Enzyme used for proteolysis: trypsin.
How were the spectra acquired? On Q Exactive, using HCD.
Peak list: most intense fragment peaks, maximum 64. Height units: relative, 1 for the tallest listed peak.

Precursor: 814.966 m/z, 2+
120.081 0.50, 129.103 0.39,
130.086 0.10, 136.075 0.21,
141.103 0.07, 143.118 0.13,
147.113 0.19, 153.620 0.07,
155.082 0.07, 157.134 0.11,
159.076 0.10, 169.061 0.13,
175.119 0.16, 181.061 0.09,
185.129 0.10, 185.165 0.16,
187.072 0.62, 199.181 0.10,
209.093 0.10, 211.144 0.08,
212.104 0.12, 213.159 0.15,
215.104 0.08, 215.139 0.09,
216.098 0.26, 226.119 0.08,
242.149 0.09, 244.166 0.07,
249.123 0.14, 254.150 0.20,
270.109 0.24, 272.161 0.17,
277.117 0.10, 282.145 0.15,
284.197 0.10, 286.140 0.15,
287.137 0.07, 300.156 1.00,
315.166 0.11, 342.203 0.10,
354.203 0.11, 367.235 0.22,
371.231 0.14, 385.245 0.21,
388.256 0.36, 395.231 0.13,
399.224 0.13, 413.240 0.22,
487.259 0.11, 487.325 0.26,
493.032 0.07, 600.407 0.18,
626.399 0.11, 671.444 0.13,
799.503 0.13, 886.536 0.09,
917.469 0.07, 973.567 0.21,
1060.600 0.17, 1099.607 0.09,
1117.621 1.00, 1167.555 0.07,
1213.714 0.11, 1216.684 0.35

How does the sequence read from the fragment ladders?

Since the precursor at m/z 814.966 has charge 2+, its neutral mass is 1627.917 Da.

y ladder, read from the C-terminal end, beginning with water plus a proton (19.018):
y1 147.113: +128.095 = K
y ion 388.256: +241.143 = maybe L/I + Q; order not shown
y ion 487.325: +99.069 = V
y ion 600.407: +113.082 = L/I
y ion 671.444: +71.037 = A
y ion 799.503: +128.059 = maybe Q, or A + G; order not shown
y ion 886.536: +87.033 = S
y ion 973.567: +87.031 = S
y ion 1060.600: +87.033 = S
y ion 1117.621: +57.021 = G
y ion 1216.684: +99.063 = V
MH+ - last y ion: 412.24 = a gap, not read here

The b ions, taken from the N-terminus, build up from a proton (1.007):
b ion 187.072: +186.065 = maybe W, or A + D, or E + G; order not shown
b ion 300.156: +113.084 = L/I
b ion 413.240: +113.084 = L/I

Partial sequence: <gap 186.065>LLVGSSS<gap 128.059>ALV<gap 241.143>K. L is written for L/I.

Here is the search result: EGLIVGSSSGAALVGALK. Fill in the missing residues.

EG weighs 186.064, for the gap of 186.065.
GA weighs 128.059, for the gap of 128.059.
GAL weighs 241.143, for the gap of 241.143.
Calculated mass 1627.914 Da; observed 1627.917 Da.

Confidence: high, 99%
Annotation: {"147.113": "y1 +K", "388.256": "y4 +GAL", "487.325": "y5 +V", "600.407": "y6 +L", "671.444": "y7 +A", "799.503": "y9 +GA", "886.536": "y10 +S", "973.567": "y11 +S", "1060.600": "y12 +S", "1117.621": "y13 +G", "1216.684": "y14 +V", "187.072": "b2 +EG", "300.156": "b3 +L", "413.240": "b4 +I", "129.103": "y1-H2O", "130.086": "y1-NH3", "371.231": "y4-NH3", "1099.607": "y13-H2O", "169.061": "b2-H2O", "282.145": "b3-H2O", "395.231": "b4-H2O", "159.076": "a2", "272.161": "a3", "385.245": "a4", "157.134": "internal AL-CO", "185.129": "internal AL", "185.165": "internal IV-CO", "213.159": "internal IV", "216.098": "internal SGA", "242.149": "internal GAL", "284.197": "internal GLI", "287.137": "internal SGAA"}